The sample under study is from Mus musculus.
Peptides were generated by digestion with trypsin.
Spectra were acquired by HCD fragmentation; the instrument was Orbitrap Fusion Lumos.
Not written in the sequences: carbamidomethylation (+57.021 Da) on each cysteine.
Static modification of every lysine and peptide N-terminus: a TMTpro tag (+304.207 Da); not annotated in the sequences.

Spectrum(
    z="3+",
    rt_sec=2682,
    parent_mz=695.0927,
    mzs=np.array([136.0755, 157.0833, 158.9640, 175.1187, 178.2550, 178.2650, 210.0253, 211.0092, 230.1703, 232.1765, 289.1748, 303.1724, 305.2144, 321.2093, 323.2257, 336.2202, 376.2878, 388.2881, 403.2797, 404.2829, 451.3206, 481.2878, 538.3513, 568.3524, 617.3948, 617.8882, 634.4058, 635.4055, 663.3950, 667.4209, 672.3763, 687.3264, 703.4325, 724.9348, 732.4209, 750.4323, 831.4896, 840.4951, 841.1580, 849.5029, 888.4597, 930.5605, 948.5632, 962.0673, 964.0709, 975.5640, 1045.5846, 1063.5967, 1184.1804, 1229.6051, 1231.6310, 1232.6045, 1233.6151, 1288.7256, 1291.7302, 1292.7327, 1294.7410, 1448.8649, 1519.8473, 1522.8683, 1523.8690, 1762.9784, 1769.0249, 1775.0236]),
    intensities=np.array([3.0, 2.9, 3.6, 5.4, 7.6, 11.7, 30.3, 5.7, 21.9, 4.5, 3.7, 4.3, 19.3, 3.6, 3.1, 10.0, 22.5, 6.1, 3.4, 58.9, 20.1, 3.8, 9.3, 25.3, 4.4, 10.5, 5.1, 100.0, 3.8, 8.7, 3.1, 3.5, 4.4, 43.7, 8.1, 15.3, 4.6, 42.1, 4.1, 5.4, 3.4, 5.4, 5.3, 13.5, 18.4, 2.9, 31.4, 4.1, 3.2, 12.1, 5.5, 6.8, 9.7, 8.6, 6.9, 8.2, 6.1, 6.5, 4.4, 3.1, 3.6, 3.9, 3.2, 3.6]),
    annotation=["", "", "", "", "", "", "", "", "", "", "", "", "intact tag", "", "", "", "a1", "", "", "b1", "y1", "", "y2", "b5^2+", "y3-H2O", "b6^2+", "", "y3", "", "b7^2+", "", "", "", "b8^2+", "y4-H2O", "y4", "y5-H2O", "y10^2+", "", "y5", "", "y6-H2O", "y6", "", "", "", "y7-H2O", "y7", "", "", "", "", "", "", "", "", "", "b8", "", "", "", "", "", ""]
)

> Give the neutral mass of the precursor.
A neutral mass of 2082.256 Da follows from (m/z − 1.00728) × 3.

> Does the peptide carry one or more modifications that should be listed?
No, there is none to report.

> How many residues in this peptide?
It has 11 residues.

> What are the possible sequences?
1) VPSKDVVDPSK (99%)

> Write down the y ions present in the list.
y1, y2, y3, y4, y5, y6, y7 and y10.

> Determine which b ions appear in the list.
b1, b5, b6, b7 and b8.